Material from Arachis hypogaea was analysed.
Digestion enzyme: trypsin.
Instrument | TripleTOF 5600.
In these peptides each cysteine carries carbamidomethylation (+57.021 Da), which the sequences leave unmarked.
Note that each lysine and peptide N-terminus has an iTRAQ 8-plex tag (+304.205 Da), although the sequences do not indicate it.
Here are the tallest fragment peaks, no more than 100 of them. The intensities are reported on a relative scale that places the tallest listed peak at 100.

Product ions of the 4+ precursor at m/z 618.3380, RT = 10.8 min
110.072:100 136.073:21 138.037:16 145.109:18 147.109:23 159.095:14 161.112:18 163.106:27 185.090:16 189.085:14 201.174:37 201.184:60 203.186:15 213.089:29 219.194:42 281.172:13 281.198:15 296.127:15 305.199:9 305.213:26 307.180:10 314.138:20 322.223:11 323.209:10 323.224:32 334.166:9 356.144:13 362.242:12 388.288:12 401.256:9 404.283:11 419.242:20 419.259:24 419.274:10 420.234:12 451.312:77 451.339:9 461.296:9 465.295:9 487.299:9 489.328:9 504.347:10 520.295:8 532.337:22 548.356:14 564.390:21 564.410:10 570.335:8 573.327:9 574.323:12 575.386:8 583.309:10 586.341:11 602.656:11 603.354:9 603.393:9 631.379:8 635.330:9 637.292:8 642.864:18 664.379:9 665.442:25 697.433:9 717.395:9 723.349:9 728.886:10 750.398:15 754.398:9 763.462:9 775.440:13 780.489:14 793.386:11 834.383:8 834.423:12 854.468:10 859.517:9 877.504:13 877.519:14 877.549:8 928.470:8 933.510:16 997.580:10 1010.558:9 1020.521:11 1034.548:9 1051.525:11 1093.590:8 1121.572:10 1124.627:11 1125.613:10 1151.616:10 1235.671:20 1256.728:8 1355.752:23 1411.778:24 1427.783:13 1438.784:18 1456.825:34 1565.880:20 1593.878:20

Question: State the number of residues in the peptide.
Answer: It contains 17 residues.

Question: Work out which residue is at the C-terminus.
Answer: Lysine, written K.

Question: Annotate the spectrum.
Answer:
451.312,y1
564.410,y2
665.442,y3
780.489,y4
877.519,y5
419.259,b1
532.337,b2
603.393,b3
465.295,b6 2+
642.864,b9 2+
1355.752,b10
1456.825,b11
728.886,b11 2+
1593.878,b12
602.656,b14 3+
1010.558,b16 2+
763.462,y4-NH3
859.517,y5-H2O
997.580,y6-NH3
1427.783,y10-NH3
586.341,b3-NH3
1438.784,b11-H2O
504.347,a2
575.386,a3
1565.880,a12
296.127,internal PDT-H2O
314.138,internal PDT
356.144,internal PEE
110.072,immonium H
305.213,intact tag

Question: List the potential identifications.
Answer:
1) NIAIGRPEEATHPDTLK	99%

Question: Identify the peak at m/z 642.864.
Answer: The peak at m/z 642.864 belongs to b9 2+, i.e. the first 9 residues (NIAIGRPEE), charge 2+.

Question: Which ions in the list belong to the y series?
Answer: y1, y2, y3, y4 and y5.

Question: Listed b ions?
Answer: b1, b2, b3, b6, b9, b10, b11, b12, b14 and b16.

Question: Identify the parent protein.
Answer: Tonoplast intrinsic protein 1 (TIP1, A0A445CQW0), residues 5 to 21 (not unique: other genes encoding it, 1).